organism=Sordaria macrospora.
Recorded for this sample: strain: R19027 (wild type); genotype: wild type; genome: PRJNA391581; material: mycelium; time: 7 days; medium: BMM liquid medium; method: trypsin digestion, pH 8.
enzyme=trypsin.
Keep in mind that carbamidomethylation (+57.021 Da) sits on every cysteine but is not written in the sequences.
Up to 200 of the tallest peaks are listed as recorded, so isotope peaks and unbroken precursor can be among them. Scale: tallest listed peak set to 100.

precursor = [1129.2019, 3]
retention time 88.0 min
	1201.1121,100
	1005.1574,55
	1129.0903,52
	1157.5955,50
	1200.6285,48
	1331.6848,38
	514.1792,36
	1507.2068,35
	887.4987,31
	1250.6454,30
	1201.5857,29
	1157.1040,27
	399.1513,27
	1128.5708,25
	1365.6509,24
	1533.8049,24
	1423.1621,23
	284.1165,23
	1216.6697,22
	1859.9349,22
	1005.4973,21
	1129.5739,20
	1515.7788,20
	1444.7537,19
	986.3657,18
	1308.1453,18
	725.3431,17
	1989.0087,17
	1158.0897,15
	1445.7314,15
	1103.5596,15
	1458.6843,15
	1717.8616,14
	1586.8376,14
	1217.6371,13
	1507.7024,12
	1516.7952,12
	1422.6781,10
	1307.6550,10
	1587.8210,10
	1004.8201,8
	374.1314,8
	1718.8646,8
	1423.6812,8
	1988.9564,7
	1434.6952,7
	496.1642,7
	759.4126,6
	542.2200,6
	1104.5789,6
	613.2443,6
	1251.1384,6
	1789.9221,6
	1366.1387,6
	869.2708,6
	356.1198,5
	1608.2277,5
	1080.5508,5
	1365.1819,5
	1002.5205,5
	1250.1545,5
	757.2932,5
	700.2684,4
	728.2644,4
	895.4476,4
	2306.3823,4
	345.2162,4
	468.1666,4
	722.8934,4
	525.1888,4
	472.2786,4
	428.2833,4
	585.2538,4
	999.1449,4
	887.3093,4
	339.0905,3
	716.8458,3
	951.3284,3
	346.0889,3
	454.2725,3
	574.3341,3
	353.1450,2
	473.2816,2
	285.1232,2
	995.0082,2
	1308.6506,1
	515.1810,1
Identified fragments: y5 = 574.3341, y7 = 759.4126, y8 = 887.4987, y9 = 1002.5205, y10 = 1103.5596, y11 = 1216.6697, y12 = 1331.6848, y13 = 1444.7537, y13²⁺ = 722.8934, y15 = 1586.8376, y16 = 1717.8616, y18 = 1859.9349, y19 = 1989.0087, y19²⁺ = 995.0082, y23²⁺ = 1157.1040, y24²⁺ = 1200.6285, y25²⁺ = 1250.1545, y26²⁺ = 1307.6550, y27²⁺ = 1365.1819, y28²⁺ = 1422.6781, b4 = 374.1314, b6 = 542.2200, b9 = 887.3093, b10 = 986.3657, b4-H2O = 356.1198, b6-NH3 = 525.1888, int DDN[+0.9840] = 346.0889, int DPAD = 399.1513, int PADDN[+0.9840] = 514.1792, int PADDN[+0.9840]V = 613.2443, int PADDN[+0.9840] isotope = 515.1810, y23²⁺ isotope = 1157.5955, y23²⁺ 2nd isotope = 1158.0897, y26²⁺ isotope = 1308.1453, y26²⁺ 2nd isotope = 1308.6506, y16 isotope = 1718.8646
Match: GNSDPADDN[+0.9840]VSGPGIEAAMAALDLTDKNATQGLR (0.95)
Modifications: deamidation on N9
Calculated mass: 3384.5740 Da
Precursor error: +2.9 ppm
Intensity explained: 42%
Backbone bonds with an ion: 19 of 33
Protein's organism: Sordaria macrospora
Neutral mass: 3384.584 Da